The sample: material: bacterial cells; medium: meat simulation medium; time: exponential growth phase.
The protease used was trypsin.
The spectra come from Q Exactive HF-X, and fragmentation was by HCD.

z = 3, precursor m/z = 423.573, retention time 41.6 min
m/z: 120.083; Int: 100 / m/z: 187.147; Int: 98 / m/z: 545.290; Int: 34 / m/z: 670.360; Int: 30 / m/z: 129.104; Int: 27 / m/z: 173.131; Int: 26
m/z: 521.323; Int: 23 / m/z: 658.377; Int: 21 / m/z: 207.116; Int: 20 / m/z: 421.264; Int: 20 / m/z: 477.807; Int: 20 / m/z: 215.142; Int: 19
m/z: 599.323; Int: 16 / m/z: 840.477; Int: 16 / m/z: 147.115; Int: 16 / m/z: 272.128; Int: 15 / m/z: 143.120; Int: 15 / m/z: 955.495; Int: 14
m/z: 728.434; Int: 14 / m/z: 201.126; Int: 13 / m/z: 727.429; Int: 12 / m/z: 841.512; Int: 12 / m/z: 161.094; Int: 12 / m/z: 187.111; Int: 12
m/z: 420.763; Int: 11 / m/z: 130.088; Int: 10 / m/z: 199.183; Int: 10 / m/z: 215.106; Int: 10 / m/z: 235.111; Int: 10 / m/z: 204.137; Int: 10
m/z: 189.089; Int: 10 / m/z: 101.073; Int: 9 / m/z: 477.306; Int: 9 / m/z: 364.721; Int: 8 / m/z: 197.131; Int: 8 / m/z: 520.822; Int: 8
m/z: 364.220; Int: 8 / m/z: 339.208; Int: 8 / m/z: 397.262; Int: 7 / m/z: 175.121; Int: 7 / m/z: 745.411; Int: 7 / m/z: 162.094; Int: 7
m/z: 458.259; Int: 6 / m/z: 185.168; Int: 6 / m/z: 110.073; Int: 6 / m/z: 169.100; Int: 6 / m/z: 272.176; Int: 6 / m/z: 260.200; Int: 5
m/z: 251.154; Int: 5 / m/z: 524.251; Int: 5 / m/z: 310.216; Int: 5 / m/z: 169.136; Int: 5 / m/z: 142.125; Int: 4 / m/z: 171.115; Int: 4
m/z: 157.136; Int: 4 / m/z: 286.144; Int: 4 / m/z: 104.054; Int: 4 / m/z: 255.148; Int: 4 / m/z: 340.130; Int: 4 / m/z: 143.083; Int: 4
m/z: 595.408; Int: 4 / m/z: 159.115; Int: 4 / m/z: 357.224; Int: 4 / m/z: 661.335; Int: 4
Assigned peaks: 147.115 y1 +K; 260.200 y2 +L; 397.262 y3 +H; 599.323 y5 +SD; 670.360 y6 +A; 840.477 y8 +GL; 955.495 y9 +N[+0.9840]; 215.142 b2 +TI; 129.104 y1-H2O; 130.088 y1-NH3; 197.131 b2-H2O; 187.147 a2; 272.128 VN[+0.9840]G internal; 286.144 N[+0.9840]GL internal; 340.130 SDH internal; 110.073 Imm-H
Best hit: TIVN[+0.9840]GLASDHLK
How sure: secure
Competing matches: nothing close
Mods: deamidation on N4
Formula: C55H93N15O19
Calculated monoisotopic mass: 1267.6772 Da
Intensity explained: 34%
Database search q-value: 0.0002
Protein's organism: Brochothrix thermosphacta
Precursor neutral mass: 1267.697 Da
Residues whose order the peaks leave open: T1-I2, G5-L6, S8-D9